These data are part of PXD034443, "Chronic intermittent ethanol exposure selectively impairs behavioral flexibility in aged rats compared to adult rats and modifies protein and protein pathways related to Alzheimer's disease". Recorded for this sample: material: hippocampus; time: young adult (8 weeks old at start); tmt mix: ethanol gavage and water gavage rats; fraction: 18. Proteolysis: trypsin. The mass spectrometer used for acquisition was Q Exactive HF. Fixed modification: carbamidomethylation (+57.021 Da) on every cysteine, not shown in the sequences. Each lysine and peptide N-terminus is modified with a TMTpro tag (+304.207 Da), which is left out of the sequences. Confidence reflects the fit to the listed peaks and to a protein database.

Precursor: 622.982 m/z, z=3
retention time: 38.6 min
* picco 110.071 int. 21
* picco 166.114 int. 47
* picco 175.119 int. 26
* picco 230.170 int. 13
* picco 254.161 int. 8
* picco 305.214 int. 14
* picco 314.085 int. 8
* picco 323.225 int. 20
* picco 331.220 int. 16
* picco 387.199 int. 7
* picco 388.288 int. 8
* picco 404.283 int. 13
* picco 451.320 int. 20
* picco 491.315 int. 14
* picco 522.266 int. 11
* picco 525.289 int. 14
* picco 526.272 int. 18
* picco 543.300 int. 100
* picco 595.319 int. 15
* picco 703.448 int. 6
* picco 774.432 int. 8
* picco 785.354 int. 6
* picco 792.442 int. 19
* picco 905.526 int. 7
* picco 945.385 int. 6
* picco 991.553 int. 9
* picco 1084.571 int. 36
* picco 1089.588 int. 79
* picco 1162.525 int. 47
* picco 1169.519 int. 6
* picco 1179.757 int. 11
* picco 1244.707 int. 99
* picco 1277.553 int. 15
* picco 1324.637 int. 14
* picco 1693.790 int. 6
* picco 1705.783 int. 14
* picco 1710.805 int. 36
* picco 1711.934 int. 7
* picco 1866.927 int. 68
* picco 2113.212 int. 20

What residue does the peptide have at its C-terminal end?
The residue is arginine (R).

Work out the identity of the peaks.
y2++ at 166.11; y1 at 175.12; tag ion at 305.21; y2 at 331.22; b1 at 404.28; b2 at 491.32; y4-H2O at 525.29; y4-NH3 at 526.27; y4 at 543.30; b5-H2O at 774.43; y7-NH3 at 785.35; b5 at 792.44; b6 at 905.53; y8-NH3 at 945.39; y10 at 1162.53; y11 at 1277.55; b10 at 1324.64; p at 1866.93

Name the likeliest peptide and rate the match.
VSVN[Deamidated]SLCSGDPDRR [confident, 98%]

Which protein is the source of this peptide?
Copine 4 (Cpne4, A0ABK0LVU1), residues 230 to 243.